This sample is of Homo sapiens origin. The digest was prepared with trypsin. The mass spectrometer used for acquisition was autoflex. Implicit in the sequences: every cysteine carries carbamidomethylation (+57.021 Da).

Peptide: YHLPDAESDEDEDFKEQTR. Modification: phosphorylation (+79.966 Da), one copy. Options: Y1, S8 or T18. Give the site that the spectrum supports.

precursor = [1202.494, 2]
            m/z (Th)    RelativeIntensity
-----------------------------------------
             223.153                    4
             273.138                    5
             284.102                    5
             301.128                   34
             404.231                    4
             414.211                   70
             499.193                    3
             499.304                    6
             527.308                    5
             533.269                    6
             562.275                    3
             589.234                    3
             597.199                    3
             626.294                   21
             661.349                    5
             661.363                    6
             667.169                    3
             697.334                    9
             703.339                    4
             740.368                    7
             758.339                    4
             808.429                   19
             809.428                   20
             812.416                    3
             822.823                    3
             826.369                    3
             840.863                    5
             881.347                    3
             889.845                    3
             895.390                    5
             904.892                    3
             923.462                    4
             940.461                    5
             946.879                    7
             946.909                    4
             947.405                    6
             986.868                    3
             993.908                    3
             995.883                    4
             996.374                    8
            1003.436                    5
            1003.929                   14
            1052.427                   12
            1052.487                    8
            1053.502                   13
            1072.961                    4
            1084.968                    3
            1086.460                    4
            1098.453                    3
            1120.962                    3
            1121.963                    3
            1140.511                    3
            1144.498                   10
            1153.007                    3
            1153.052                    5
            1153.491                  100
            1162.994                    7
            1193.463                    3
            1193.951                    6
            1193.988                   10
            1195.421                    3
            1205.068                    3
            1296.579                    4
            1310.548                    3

The site turns out to be S8: YHLPDAES[Phospho]DEDEDFKEQTR. b2 at 301.128, b3 at 414.211 and b5 at 626.294: consistent with S8, not with Y1. S8 fits y5 at 661.363, y6 at 808.429 and y8 at 1052.487; the alternative, T18, fails to.

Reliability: 99%
Fragment matches: {"273.14": "a2", "301.13": "b2", "404.23": "y3", "414.21": "b3", "533.27": "y4", "626.29": "b5", "661.36": "y5", "697.33": "b6", "808.43": "y6", "826.37": "b7", "840.86": "y14-H3PO4^2+", "889.85": "y14^2+", "895.39": "b8-H3PO4", "923.46": "y7", "946.88": "y16-H3PO4^2+", "986.87": "y16-H2O^2+", "995.88": "y16^2+", "1003.44": "y17-H3PO4^2+", "1052.43": "y17^2+", "1052.49": "y8", "1120.96": "y18^2+", "1153.49": "parent-H3PO4^2+", "1193.46": "parent-H2O^2+", "1193.99": "parent-NH3^2+", "1296.58": "y10"}